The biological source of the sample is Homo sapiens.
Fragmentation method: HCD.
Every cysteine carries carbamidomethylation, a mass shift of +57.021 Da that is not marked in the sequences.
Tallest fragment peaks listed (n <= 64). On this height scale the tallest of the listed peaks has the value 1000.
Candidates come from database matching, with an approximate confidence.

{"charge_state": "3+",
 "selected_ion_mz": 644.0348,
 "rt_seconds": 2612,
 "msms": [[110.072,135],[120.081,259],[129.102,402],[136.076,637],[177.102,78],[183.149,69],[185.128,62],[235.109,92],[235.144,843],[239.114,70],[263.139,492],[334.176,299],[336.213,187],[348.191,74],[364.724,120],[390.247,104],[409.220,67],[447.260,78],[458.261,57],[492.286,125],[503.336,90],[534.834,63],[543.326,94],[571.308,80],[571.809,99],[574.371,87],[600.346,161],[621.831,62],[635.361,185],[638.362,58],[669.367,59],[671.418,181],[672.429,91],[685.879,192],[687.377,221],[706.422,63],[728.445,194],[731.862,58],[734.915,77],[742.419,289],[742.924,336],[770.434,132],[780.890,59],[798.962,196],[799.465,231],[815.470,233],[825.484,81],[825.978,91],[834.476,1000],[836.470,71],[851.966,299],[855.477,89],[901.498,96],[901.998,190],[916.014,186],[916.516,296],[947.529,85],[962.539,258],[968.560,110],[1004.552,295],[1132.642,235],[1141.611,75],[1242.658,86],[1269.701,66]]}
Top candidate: no reliable match